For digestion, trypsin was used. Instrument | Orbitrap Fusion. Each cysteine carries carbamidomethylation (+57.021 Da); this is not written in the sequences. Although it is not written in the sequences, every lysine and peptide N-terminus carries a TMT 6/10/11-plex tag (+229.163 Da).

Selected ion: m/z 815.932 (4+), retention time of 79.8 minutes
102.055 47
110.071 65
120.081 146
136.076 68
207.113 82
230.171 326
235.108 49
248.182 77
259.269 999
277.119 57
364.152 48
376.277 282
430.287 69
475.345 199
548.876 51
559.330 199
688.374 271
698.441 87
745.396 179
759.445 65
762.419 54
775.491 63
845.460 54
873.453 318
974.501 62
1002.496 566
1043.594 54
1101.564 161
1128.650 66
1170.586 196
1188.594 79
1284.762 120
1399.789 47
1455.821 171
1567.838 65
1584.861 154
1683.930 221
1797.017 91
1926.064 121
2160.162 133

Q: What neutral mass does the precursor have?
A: 3259.699 Da, calculated as (m/z − 1.00728) × 4.

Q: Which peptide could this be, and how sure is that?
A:
1. SLEEGQEVSFEIVEGNRGPQASNVVK - near certain, 99%

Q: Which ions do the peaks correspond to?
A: 376.277 y1 +K, 475.345 y2 +V, 775.491 y5 +SNV, 1128.650 y9, 1284.762 y10 +R, 1455.821 y12 +GN, 1584.861 y13 +E, 1683.930 y14 +V, 1797.017 y15 +I, 1926.064 y16 +E, 2160.162 y18 +SF, 430.287 b2 +SL, 559.330 b3 +E, 688.374 b4 +E, 745.396 b5 +G, 873.453 b6 +Q, 1002.496 b7 +E, 1101.564 b8 +V, 1188.594 b9 +S, 1567.838 y13-NH3, 1170.586 b9-H2O, 845.460 a6, 974.501 a7, 207.113 internal SF-CO, 235.108 internal SF, 277.119 internal FE, 364.152 internal SFE, 102.055 E immonium, 120.081 F immonium, 230.171 tag ion